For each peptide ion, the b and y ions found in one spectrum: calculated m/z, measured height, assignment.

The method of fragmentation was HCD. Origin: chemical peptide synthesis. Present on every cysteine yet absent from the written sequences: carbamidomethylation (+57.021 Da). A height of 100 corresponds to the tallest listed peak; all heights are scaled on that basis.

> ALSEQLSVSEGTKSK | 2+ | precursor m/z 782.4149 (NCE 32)
147.1128:8 <y1>
185.1284:31 <b2>
234.1448:9 <y2>
272.1605:16 <b3>
362.2398:9 <y3>
401.2031:7 <b4>
418.2296:6 <y8^2>
463.2875:6 <y4>
520.3090:26 <y5>
529.2617:13 <b5>
582.3170:7 <y11^2>
642.3457:11 <b6>
646.8383:8 <y12^2>
649.3515:13 <y6>
690.3542:32 <y13^2>
736.3835:55 <y7>
746.8963:8 <y14^2>
835.4520:35 <y8>
922.4840:100 <y9>
1035.5681:60 <y10>
1163.6266:30 <y11>
1379.7013:32 <y13>

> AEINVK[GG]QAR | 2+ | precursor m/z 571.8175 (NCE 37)
175.1190:16 <y1>
201.0870:52 <b2>
246.1561:13 <y2>
314.1711:6 <b3>
358.2141:8 <y5^2>
374.2146:24 <y3>
415.2356:4 <y6^2>
428.2140:5 <b4>
471.7776:2 <y7^2>
527.2824:3 <b5>
616.3525:63 <y4>
715.4210:46 <y5>
829.4639:100 <y6>
942.5479:39 <y7>
1071.5906:2 <y8>

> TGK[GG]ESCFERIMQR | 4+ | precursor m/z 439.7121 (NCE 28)
152.0924:1 <y2^2>
159.0764:10 <b2>
175.1190:8 <y1>
265.6321:3 <b4^2>
303.1775:4 <y2>
309.1481:3 <b5^2>
327.1762:3 <y7^3>
352.2052:8 <y5^2>
380.5198:6 <y8^3>
401.2143:5 <b3>
409.5305:3 <y9^3>
416.7265:27 <y6^2>
434.2180:4 <y3>
490.2607:100 <y7^2>
530.2569:6 <b4>
533.2573:44 <y11^3>
547.3021:3 <y4>
552.2645:10 <y12^3>
570.2761:49 <y8^2>
613.7921:45 <y9^2>
678.3134:61 <y10^2>
799.3823:3 <y11^2>

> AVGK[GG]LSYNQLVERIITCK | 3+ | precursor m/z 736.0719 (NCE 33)
147.1128:17 <y1>
171.1128:23 <b2>
228.1343:4 <b3>
307.1435:21 <y2>
408.1911:30 <y3>
470.2722:8 <b4>
521.2752:7 <y4>
538.2802:3 <b9^2>
566.3314:5 <y9^2>
583.3562:7 <b5>
630.3607:4 <y10^2>
687.3821:13 <y11^2>
768.9138:22 <y12^2>
790.4604:7 <y6>
812.4298:85 <y13^2>
833.4516:7 <b7>
843.4703:4 <b14^2>
868.9718:100 <y14^2>
919.5030:18 <y7>
990.0408:10 <y15^2>
1018.5714:60 <y8>
1131.6554:13 <y9>
1259.7140:5 <y10>
1373.7570:7 <y11>
1536.8203:4 <y12>

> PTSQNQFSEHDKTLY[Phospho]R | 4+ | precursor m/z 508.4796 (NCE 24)
199.1077:5 <b2>
286.1397:1 <b3>
316.6438:4 <y4^2>
380.6913:1 <y5^2>
410.1834:6 <y9^3>
414.1983:16 <b4>
418.1486:4 <y2>
459.2063:7 <y10^3>
501.8925:4 <y11^3>
506.7342:17 <y7^2>
528.2413:16 <b5>
531.2327:3 <y3>
539.9067:2 <y12^3>
571.2555:9 <y8^2>
611.6036:14 <y14^3>
614.7715:96 <y9^2>
632.2803:6 <y4>
645.2862:11 <y15^3>
656.2998:15 <b6>
688.3057:100 <y10^2>
700.3155:6 <b12^2>
752.3350:1 <y11^2>
760.3753:3 <y5>
809.3565:6 <y12^2>

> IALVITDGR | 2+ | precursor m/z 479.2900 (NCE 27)
185.1284:52 <b2>
232.1404:15 <y2>
281.1532:2 <y5^2>
298.2125:40 <b3>
330.6874:2 <y6^2>
347.1674:5 <y3>
387.2294:6 <y7^2>
397.2809:15 <b4>
448.2150:31 <y4>
561.2991:100 <y5>
660.3675:60 <y6>
773.4516:54 <y7>
844.4887:24 <y8>

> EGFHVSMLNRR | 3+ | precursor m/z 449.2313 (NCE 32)
175.1190:15 <y1>
187.0713:4 <b2>
279.6772:2 <y4^2>
345.1974:4 <y5^2>
388.7134:56 <y6^2>
438.2476:100 <y7^2>
445.2630:3 <y3>
471.1987:2 <b4>
506.7771:50 <y8^2>
558.3470:1 <y4>
580.3113:10 <y9^2>
586.2875:3 <b10^2>
608.8220:13 <y10^2>
776.4196:3 <y6>